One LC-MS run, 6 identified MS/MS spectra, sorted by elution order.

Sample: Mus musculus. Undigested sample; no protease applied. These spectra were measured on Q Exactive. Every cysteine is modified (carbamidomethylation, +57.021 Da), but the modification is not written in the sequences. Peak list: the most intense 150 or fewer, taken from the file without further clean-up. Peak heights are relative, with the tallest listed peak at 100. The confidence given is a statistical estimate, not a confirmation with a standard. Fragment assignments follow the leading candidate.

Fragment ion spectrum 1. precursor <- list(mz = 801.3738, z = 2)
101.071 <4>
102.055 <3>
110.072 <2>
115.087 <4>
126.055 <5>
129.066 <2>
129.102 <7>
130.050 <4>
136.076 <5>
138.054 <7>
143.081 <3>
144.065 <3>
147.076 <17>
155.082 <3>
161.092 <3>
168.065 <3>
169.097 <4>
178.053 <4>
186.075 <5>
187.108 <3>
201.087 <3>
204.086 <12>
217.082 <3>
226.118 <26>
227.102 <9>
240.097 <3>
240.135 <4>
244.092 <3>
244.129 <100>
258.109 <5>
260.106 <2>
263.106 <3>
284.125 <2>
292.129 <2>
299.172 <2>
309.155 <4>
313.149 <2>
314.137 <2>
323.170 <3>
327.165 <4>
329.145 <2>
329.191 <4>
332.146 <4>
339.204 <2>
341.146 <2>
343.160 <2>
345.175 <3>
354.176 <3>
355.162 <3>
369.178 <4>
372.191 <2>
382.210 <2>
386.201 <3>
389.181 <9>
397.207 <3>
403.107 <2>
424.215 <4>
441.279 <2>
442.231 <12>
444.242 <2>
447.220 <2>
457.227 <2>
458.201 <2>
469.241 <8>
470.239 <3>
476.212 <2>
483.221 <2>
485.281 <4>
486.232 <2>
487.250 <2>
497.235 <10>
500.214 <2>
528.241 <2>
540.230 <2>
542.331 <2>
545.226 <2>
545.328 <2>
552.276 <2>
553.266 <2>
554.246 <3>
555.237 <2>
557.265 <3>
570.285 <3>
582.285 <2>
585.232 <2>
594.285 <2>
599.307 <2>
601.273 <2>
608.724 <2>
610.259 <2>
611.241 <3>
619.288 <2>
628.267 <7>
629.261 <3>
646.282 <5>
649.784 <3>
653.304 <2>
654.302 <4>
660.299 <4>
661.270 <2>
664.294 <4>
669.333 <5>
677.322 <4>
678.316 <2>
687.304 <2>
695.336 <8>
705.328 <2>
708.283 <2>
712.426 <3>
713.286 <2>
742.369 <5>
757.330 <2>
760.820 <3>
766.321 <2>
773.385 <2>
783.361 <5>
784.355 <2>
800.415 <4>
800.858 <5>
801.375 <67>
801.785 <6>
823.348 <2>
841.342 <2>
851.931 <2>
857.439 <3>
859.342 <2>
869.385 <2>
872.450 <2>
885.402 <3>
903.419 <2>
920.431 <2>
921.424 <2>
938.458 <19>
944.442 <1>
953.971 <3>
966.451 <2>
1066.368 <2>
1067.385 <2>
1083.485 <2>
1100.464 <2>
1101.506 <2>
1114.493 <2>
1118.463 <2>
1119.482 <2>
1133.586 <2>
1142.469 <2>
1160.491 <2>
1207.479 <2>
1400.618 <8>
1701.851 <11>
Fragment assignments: 147.076 [y1 +Q], 244.129 [y2 +P], 345.175 [y3 +T], 442.231 [y4 +P], 570.285 [y5 +Q], 938.458 [y9], 1101.506 [y10 +Y], 664.294 [b6], 903.419 [b9 +PAA], 129.066 [y1-18], 130.050 [y1-17], 226.118 [y2-18], 227.102 [y2-17], 327.165 [y3-18], 424.215 [y4-18], 552.276 [y5-18], 553.266 [y5-17], 258.109 [b3-18], 355.162 [b4-18], 483.221 [b5-18], 646.282 [b6-18], 885.402 [b9-18], 801.375 [precursor^2], 240.135 [internal-PAA], 329.145 [internal-AEQ], 369.178 [internal-PAAE], 389.181 [internal-PQY], 486.232 [internal-PQYP], 497.235 [internal-PAAEQ], 594.285 [internal-PAAEQP], 101.071 [immonium Q], 102.055 [immonium E], 136.076 [immonium Y]
Top hit: SSTPQYPAAEQPTPQ - 99%

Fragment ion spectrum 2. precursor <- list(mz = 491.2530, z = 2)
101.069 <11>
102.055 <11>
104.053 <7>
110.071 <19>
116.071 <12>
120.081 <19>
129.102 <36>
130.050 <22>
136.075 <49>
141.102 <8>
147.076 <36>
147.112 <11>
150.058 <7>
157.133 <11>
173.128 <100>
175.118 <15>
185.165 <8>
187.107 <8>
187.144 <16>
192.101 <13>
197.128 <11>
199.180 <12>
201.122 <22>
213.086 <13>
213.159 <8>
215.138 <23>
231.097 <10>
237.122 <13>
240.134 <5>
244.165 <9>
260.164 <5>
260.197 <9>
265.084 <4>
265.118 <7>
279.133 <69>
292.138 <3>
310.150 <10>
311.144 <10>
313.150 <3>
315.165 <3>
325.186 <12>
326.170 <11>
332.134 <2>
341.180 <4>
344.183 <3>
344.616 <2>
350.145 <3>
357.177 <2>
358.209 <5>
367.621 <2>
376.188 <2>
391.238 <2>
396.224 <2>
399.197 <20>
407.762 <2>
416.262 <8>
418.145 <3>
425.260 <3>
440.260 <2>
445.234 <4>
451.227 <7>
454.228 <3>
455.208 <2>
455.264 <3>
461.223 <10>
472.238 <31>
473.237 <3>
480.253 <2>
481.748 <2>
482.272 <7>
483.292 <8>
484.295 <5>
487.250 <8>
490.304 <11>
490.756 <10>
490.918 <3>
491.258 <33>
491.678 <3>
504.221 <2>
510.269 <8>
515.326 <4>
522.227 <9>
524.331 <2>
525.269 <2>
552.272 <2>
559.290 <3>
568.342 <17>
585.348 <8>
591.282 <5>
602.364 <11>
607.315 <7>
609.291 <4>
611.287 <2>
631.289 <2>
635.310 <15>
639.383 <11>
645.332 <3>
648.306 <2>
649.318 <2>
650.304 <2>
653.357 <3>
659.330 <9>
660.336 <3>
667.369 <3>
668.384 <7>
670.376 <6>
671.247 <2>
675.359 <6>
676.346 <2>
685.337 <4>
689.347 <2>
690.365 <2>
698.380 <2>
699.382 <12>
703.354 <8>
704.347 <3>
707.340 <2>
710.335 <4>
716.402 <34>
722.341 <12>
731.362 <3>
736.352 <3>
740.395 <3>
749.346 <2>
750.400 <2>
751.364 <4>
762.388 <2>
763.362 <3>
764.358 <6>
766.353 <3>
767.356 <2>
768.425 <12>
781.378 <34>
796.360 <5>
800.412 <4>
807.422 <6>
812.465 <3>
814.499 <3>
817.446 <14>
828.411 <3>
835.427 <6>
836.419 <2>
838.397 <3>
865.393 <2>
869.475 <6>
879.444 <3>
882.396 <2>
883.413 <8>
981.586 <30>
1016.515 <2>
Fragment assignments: 147.076 [y1 +Q], 260.164 [y2 +I], 472.238 [y4 +PD], 609.291 [y5 +H], 710.335 [y6 +T], 781.378 [y7 +A], 201.122 [b2 +SL], 510.269 [b5 +ATH], 607.315 [b6 +P], 722.341 [b7 +D], 835.427 [b8 +I], 130.050 [y1-17], 357.177 [y3-18], 454.228 [y4-18], 455.208 [y4-17], 591.282 [y5-18], 763.362 [y7-18], 764.358 [y7-17], 704.347 [b7-18], 173.128 [a2], 244.165 [a3], 482.272 [a5], 292.138 [internal-ATH-18], 310.150 [internal-ATH], 326.170 [internal-PDI], 350.145 [internal-HPD], 101.069 [immonium Q], 110.071 [immonium H], 473.237 [y4+i]
Top hit: SLATHPDIQ - 99%

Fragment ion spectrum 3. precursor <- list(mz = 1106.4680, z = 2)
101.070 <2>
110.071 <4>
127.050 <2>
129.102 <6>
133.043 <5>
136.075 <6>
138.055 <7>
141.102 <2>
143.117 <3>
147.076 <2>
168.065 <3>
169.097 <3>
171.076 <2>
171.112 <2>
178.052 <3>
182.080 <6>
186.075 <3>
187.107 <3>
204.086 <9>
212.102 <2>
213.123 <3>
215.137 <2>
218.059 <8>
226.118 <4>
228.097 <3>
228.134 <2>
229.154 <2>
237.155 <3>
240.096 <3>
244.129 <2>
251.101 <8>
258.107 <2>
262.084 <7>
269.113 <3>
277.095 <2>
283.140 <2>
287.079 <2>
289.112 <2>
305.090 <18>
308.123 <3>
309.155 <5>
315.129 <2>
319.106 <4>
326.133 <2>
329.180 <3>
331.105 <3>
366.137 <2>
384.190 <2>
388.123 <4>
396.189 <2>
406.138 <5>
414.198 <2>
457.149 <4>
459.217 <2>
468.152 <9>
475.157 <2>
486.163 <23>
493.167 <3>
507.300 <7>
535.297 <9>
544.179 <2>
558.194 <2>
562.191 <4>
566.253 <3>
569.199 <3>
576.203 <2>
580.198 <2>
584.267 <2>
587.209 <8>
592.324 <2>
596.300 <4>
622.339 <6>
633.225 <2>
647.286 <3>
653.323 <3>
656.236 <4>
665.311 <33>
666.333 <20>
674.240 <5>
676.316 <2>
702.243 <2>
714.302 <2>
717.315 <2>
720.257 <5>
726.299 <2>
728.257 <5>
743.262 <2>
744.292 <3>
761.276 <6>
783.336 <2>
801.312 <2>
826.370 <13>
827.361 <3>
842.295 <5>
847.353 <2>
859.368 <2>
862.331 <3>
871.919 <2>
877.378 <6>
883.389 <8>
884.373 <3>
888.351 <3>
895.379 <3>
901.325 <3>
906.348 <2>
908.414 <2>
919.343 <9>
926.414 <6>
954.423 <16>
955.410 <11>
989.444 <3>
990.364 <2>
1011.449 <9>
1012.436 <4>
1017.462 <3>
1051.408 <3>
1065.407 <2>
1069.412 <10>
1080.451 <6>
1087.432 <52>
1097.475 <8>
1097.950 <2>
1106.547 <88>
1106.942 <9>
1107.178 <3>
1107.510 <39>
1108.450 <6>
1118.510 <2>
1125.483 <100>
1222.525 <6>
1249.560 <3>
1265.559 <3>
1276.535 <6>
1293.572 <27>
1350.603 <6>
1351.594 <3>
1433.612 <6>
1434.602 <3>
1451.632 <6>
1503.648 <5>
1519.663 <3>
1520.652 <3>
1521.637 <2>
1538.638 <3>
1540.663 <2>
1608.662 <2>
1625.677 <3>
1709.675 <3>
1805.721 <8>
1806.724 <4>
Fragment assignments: 182.080 [y1 +Y], 269.113 [y2 +S], 326.133 [y3 +G], 486.163 [y4 +C], 587.209 [y5 +T], 674.240 [y6 +S], 761.276 [y7 +S], 862.331 [y8 +T], 919.343 [y9 +G], 990.364 [y10 +A], 1087.432 [y11 +P], 171.112 [b2 +AV], 535.297 [b5 +INH], 666.333 [b6 +M], 826.370 [b7 +C], 883.389 [b8 +G], 954.423 [b9 +A], 1011.449 [b10 +G], 1125.483 [b11 +N], 1222.525 [b12 +P], 1293.572 [b13 +A], 647.286 [b13^2], 1350.603 [b14 +G], 1451.632 [b15 +T], 1625.677 [b17 +SS], 251.101 [y2-18], 308.123 [y3-18], 468.152 [y4-18], 569.199 [y5-18], 656.236 [y6-18], 743.262 [y7-18], 901.325 [y9-18], 1069.412 [y11-18], 1108.450 [b11-17], 1276.535 [b13-17], 1433.612 [b15-18], 717.315 [b15-18^2], 1608.662 [b17-17], 143.117 [a2], 507.300 [a5], 1097.475 [precursor-18^2], 1097.950 [precursor-17^2], 141.102 [internal-PA-28], 169.097 [internal-PA], 212.102 [internal-NP], 218.059 [internal-CG], 226.118 [internal-PAG], 228.134 [internal-IN], 262.084 [internal-TC], 283.140 [internal-NPA], 287.079 [internal-CGS-18], 305.090 [internal-CGS], 319.106 [internal-TCG], 406.138 [internal-STCG], 414.198 [internal-PAGTS], 110.071 [immonium H], 133.043 [immonium C(cam)], 136.075 [immonium Y]
Top hit: AVINHMCGAGNPAGTSSTCGSY - 99%

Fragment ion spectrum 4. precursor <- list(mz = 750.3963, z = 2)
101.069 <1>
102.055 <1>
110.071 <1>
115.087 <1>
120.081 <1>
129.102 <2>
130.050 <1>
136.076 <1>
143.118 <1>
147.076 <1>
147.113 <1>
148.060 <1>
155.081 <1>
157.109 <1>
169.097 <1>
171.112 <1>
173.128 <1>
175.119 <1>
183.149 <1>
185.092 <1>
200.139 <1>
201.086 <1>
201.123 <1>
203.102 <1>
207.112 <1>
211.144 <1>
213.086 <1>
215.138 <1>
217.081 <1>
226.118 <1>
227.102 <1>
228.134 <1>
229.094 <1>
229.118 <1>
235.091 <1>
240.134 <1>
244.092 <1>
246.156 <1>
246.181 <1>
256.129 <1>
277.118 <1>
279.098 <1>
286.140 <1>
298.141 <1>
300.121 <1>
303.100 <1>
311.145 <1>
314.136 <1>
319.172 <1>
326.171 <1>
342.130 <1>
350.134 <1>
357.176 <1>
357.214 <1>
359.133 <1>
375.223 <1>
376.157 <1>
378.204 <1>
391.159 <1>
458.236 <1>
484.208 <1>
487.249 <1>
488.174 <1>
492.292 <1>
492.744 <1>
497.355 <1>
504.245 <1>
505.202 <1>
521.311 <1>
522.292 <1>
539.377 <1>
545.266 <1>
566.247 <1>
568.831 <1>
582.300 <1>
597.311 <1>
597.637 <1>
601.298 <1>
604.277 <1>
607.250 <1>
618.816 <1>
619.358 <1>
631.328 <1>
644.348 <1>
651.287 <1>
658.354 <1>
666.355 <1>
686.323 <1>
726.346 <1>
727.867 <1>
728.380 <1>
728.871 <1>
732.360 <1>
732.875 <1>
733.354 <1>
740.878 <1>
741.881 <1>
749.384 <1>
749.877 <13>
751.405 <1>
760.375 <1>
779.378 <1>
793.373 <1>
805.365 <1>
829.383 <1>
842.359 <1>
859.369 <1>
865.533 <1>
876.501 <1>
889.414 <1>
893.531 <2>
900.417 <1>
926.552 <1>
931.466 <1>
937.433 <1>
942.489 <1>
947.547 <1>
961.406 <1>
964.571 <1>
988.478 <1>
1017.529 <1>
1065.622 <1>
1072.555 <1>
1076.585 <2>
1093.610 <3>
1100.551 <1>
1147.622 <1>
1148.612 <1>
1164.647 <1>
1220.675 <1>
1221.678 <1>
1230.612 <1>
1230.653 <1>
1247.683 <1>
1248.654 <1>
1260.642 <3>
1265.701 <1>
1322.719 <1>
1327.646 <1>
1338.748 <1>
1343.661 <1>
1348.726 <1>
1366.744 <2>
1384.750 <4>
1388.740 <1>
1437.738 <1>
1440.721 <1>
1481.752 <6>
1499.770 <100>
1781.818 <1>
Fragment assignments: 235.091 [y2 +TD], 961.406 [y10], 539.377 [b4], 893.531 [b8], 964.571 [b9 +A], 1093.610 [b10 +E], 1164.647 [b11 +A], 1265.701 [b12 +T], 1366.744 [b13 +T], 217.081 [y2-18], 876.501 [b8-17], 947.547 [b9-17], 1076.585 [b10-17], 1147.622 [b11-17], 1247.683 [b12-18], 1348.726 [b13-18], 865.533 [a8], 1065.622 [a10], 1338.748 [a13], 102.055 [immonium E]
Top hit: RLIRGPAEAEATTD - 90%

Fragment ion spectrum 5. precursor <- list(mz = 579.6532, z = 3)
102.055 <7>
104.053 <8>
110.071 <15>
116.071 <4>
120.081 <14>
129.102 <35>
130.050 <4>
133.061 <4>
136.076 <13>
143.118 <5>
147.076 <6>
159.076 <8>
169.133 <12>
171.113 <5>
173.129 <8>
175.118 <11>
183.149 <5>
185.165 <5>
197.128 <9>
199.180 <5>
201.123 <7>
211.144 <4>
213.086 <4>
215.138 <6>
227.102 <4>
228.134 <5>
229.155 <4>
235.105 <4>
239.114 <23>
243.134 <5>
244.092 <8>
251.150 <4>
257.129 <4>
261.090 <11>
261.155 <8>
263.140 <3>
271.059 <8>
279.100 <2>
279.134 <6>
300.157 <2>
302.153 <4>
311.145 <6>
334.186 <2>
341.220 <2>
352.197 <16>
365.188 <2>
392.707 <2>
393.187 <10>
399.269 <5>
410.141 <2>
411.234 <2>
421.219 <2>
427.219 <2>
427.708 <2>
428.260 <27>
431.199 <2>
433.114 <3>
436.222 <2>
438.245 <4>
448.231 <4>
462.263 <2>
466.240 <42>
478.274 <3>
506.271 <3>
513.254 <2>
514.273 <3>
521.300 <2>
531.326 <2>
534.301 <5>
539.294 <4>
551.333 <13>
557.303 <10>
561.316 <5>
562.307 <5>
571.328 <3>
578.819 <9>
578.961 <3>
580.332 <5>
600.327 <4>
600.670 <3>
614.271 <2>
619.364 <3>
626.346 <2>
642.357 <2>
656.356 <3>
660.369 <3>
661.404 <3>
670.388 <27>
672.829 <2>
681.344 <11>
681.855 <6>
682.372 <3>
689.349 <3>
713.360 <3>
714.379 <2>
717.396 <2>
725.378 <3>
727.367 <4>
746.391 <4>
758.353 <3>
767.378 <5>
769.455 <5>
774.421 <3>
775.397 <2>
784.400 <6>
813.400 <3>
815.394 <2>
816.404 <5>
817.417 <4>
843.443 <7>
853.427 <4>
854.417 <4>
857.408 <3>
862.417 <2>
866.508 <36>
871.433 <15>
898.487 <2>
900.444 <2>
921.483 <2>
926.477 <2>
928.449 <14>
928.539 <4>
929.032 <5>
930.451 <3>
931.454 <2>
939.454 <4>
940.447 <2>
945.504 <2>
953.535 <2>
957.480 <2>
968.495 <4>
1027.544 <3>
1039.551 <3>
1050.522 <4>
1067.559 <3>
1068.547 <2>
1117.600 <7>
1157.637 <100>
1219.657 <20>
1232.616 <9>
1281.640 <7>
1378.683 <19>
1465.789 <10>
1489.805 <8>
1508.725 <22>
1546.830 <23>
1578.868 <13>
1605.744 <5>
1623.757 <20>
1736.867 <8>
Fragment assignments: 175.118 [y1 +R], 428.260 [y4 +PVG], 557.303 [y5 +E], 670.388 [y6 +L], 769.455 [y7 +V], 866.508 [y8 +P], 953.535 [y9 +S], 1465.789 [y13], 1578.868 [y14 +L], 159.076 [b2 +SA], 784.400 [b7], 392.707 [b7^2], 871.433 [b8 +S], 436.222 [b8^2], 968.495 [b9 +P], 1067.559 [b10 +V], 411.234 [y4-17], 539.294 [y5-18], 263.140 [b5-17^2], 767.378 [b7-17], 853.427 [b8-18], 854.417 [b8-17], 427.219 [b8-18^2], 427.708 [b8-17^2], 1050.522 [b10-17], 843.443 [a8], 513.254 [internal-NRNQ], 102.055 [immonium E]
Top hit: SALNRNQSPVLEPVGR - 99%

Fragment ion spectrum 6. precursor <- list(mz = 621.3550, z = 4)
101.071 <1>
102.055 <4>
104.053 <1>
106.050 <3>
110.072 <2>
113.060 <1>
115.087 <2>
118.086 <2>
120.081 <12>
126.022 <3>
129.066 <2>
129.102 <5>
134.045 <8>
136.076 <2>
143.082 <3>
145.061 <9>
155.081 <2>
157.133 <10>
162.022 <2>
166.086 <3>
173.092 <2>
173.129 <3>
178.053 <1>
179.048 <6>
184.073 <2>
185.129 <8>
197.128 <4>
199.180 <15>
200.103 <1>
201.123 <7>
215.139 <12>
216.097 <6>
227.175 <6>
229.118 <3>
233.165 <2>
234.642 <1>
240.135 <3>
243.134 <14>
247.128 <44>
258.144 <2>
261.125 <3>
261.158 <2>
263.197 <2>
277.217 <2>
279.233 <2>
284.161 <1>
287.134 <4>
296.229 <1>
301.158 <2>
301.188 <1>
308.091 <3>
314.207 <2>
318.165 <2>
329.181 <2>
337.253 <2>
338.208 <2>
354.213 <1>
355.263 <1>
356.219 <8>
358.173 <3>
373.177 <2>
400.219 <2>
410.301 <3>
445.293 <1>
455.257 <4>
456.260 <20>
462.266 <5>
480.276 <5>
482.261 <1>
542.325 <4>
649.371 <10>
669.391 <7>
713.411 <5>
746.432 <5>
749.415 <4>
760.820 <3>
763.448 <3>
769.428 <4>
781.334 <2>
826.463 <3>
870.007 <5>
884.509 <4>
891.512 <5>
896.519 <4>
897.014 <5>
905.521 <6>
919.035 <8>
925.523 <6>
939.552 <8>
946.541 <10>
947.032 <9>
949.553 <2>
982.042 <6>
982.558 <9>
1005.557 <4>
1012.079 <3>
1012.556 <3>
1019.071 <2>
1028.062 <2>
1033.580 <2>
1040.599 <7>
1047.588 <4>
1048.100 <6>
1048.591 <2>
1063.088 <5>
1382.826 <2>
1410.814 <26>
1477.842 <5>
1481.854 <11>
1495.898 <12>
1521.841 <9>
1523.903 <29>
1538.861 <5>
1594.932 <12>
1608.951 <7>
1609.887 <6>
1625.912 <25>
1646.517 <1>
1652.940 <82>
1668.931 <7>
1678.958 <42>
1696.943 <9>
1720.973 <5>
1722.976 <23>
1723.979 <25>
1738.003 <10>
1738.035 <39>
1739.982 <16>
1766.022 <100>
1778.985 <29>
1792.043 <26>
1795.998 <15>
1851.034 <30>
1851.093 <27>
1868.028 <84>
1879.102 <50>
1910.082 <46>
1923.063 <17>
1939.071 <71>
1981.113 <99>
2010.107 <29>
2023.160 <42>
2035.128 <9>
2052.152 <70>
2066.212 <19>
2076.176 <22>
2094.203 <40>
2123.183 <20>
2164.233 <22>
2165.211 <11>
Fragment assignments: 134.045 [y1 +D], 247.128 [y2 +L], 318.165 [y3 +A], 243.134 [b6^3], 826.463 [b7 +V], 939.552 [b8 +I], 1040.599 [b9 +T], 649.371 [b11^2 +KE], 1410.814 [b12 +L], 1523.903 [b13 +I], 1652.940 [b14 +E], 1766.022 [b15 +I], 1879.102 [b16 +I], 2023.160 [b18 +SG], 1012.079 [b18^2], 2094.203 [b19 +A], 1047.588 [b19^2], 229.118 [y2-18], 1738.003 [y17-18], 870.007 [y17-17^2], 905.521 [y18-17^2], 2076.176 [b19-18], 1382.826 [a12], 1495.898 [a13], 1738.035 [a15], 2066.212 [a19], 200.103 [internal-GAA], 216.097 [internal-SGA], 240.135 [internal-ISG-18], 258.144 [internal-ISG], 287.134 [internal-SGAA], 314.207 [internal-VIT], 329.181 [internal-ISGA], 338.208 [internal-ELI-18], 356.219 [internal-ELI], 101.071 [immonium Q], 102.055 [immonium E]
Top hit: NRTRQAVITKELIEIISGAAALD - 99%